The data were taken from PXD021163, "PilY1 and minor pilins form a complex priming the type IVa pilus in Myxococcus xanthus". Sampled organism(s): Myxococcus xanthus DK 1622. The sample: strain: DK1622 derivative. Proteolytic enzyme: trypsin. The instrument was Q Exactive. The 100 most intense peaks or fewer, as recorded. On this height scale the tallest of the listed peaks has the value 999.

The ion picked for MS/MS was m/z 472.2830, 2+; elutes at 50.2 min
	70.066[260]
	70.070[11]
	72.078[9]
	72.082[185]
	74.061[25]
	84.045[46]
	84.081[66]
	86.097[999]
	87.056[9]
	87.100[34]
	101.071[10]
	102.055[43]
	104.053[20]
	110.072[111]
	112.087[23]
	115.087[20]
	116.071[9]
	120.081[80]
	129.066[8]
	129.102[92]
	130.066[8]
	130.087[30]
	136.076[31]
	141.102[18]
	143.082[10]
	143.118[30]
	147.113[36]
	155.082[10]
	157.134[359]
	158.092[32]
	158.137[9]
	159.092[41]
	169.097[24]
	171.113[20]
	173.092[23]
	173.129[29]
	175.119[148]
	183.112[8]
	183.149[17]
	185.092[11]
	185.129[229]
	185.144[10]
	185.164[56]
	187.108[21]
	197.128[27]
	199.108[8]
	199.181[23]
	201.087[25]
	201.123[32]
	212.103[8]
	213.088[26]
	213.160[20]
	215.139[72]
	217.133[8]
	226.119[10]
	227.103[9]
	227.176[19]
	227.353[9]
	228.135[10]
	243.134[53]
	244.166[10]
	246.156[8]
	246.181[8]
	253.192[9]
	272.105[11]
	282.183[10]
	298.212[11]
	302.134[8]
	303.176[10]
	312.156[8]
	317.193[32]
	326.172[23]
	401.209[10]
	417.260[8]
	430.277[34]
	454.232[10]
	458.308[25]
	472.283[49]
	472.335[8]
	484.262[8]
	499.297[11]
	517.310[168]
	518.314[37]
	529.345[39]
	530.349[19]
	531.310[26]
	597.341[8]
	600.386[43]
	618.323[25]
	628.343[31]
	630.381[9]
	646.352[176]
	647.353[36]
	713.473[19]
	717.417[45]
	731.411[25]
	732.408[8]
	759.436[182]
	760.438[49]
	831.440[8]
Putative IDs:
- ALLESLAAR [confident]
Modifications: none | Calculated mass: 942.5498 Da | Error: +1.7 ppm | Share of listed intensity explained: 62% | Bond coverage: 7 of 8 | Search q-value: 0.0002
Ions assigned:
immonium E-H2O	84.045
immonium L/I	86.097
immonium L/I iso1	87.100
immonium E	102.055
immonium R-NH3	112.087
internal AA-CO	115.087
internal AA	143.082
a2	157.134
y1-NH3	158.092
a2 iso1	158.137
internal SL-CO	173.129
y1	175.119
internal SL-H2O	183.112
b2	185.129
internal LL-CO	199.181
internal SL	201.123
internal LE-CO	215.139
internal LL	227.176
internal LE	243.134
y2	246.156
b3	298.212
y3	317.193
y4	430.277
precursor²⁺	472.283
y5-H2O	499.297
y5	517.310
y5 iso1	518.314
y6-H2O	628.343
y6	646.352
y6 iso1	647.353
y7	759.436
y7 iso1	760.438
Further peaks fit a co-eluting peptide: GGLSVDIGVK (2+, m/z 472.77): y1 147.113, b3 228.135, y2 246.181, y5 531.310, y6 630.381, y7 717.417